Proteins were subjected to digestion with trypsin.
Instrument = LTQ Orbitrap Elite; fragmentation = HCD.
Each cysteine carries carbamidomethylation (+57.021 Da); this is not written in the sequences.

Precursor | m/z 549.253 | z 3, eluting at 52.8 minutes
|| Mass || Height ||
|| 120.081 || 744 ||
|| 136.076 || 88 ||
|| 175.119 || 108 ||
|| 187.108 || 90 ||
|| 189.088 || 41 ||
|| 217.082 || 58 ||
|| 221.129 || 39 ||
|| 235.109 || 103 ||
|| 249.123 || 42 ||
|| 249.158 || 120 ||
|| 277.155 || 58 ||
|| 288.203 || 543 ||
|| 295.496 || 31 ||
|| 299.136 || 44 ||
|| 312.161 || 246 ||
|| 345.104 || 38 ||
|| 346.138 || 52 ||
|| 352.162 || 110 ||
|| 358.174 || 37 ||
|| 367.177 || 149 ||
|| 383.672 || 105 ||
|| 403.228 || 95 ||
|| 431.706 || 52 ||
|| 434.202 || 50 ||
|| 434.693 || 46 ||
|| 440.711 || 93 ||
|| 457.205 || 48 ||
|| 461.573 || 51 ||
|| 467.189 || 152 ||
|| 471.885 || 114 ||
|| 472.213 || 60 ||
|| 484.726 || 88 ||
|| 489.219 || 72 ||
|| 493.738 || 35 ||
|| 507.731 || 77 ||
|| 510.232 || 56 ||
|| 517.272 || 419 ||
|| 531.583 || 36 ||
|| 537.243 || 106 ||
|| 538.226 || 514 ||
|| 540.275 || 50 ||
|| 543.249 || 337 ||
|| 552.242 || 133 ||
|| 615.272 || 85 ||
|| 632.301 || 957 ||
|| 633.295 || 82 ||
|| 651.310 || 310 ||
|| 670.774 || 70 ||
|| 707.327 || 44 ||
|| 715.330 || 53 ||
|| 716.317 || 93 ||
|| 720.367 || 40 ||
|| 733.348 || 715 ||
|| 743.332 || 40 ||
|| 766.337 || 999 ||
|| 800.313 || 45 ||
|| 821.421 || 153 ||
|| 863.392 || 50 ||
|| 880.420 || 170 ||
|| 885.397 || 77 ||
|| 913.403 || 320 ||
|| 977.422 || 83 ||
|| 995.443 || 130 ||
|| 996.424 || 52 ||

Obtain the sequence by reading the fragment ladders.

The neutral mass is 1644.737 Da for the 3+ precursor at m/z 549.253.

Reading the y ions from the C-terminus, with water plus a proton (19.018) as the start:
y1 175.119: +156.101 = R
y2 288.203: +113.084 = L/I
y3 403.228: +115.025 = D
y4 517.272: +114.044 = N
y5 632.301: +115.029 = D
y6 733.348: +101.047 = T
y7 880.420: +147.072 = F
y8 995.443: +115.023 = D
Going from the last y ion to the whole peptide (MH+): 650.30 = an unread stretch

b ions: N-terminus first, starting mass one proton (1.007):
b 352.162: +351.155 = an unread stretch
b 467.189: +115.027 = D
b 538.226: +71.037 = A
b 651.310: +113.084 = L/I
b 766.337: +115.027 = D
b 913.403: +147.066 = F

So far the sequence reads (351.155 Da)DALDFTDNDLR, with masses in place of the unread parts. L is written for L/I.

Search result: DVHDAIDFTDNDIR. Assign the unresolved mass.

DVH weighs 351.154, for the gap of 351.155.
Calculated mass 1644.738 Da; observed 1644.737 Da.

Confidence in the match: near certain
Labelled peaks: 175.119 y1, 288.203 y2, 403.228 y3, 517.272 y4, 632.301 y5, 733.348 y6, 367.177 y6²⁺, 880.420 y7, 440.711 y7²⁺, 995.443 y8, 352.162 b3, 467.189 b4, 538.226 b5, 651.310 b6, 766.337 b7, 383.672 b7²⁺, 913.403 b8, 457.205 b8²⁺, 507.731 b9²⁺, 615.272 y5-NH3, 715.330 y6-H2O, 358.174 y6-H2O²⁺, 863.392 y7-NH3, 431.706 y7-H2O²⁺, 489.219 y8-H2O²⁺, 707.327 y12-H2O²⁺, 633.295 b6-H2O, 670.774 b12-H2O²⁺, 187.108 a2, 510.232 a5, 543.249 precursor-H2O³⁺, 189.088 int(TD-CO), 217.082 int(TD), 221.129 int(FT-CO), 249.123 int(FT), 345.104 int(DND), 120.081 imm F